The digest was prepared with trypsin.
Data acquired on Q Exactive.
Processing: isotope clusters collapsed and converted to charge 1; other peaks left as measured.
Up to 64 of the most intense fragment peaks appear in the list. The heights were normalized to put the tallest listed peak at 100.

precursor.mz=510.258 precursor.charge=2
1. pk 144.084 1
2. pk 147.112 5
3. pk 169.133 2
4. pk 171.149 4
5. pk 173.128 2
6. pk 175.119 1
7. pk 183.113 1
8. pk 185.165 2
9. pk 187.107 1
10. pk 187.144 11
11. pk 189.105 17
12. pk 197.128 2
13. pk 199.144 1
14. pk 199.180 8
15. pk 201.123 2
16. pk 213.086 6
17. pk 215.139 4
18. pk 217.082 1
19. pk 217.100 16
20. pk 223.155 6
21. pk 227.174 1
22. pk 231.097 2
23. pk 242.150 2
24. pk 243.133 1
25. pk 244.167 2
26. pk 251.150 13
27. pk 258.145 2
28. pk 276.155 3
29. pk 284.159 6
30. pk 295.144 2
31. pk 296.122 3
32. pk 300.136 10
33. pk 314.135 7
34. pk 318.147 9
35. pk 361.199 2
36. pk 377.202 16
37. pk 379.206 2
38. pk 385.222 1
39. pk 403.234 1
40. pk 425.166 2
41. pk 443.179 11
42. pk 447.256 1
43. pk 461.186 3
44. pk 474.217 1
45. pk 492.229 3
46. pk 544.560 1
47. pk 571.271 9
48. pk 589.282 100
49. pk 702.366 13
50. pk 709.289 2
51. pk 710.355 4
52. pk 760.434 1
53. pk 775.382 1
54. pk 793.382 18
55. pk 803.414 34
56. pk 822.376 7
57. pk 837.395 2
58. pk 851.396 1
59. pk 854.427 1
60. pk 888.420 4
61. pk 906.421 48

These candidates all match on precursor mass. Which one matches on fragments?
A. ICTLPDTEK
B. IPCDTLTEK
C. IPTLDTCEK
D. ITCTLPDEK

ICTLPDTEK, listed as A.

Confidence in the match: high, 99%
Peak identities: 147.112 = y(1), 276.155 = y(2), 377.202 = y(3), 492.229 = y(4), 589.282 = y(5), 295.144 = y(5)++, 702.366 = y(6), 803.414 = y(7), 906.421 = y(8), 217.100 = b(2), 318.147 = b(3), 258.145 = y(2)-H2O, 474.217 = y(4)-H2O, 571.271 = y(5)-H2O, 300.136 = b(3)-H2O, 189.105 = a(2), 187.144 = int(TL-CO), 197.128 = int(TL-H2O), 213.086 = int(PD), 215.139 = int(TL), 217.082 = int(DT), 231.097 = int(TE), 296.122 = int(PDT-H2O), 314.135 = int(PDT), 443.179 = int(PDTE)